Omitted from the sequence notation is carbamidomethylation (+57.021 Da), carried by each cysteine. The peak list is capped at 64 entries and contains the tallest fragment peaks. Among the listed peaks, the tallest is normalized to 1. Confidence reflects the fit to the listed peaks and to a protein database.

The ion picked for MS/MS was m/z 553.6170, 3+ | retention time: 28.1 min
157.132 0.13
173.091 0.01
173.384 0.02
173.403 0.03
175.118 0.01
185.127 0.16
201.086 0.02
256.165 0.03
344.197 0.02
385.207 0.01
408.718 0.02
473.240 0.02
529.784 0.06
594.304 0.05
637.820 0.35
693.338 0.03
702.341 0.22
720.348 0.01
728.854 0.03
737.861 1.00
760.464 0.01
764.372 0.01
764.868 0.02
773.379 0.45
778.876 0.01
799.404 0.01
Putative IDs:
  LAAESELEEGRQ[Deamidated]VAR - 0.95
Mods: deamidation on Q12
Elemental formula: C68H115N21O27
Calculated mass: 1657.8271 Da
Order not shown by the fragments: G10-A14
What each peak is: 157.132 [a_2] | 173.091 [int. AE-28] | 175.118 [y_1] | 185.127 [b_2] | 201.086 [int. AE] | 256.165 [b_3] | 344.197 [y_6(2+)] | 385.207 [b_4] | 408.718 [y_7(2+)] | 473.240 [y_8(2+)] | 529.784 [y_9(2+)] | 594.304 [y_10(2+)] | 637.820 [y_11(2+)] | 693.338 [y_12-18(2+)] | 702.341 [y_12(2+)] | 728.854 [y_13-18(2+)] | 737.861 [y_13(2+)] | 764.372 [y_14-18(2+)] | 764.868 [y_14-17(2+)] | 773.379 [y_14(2+)] | 799.404 [y_7-17]

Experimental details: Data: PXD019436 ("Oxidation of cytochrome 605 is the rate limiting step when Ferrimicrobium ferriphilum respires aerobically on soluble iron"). In terms of species, the sample is from Ferrimicrobium acidiphilum DSM 19497. Digest: trypsin. Fragmentation by HCD; spectra measured on Orbitrap Fusion.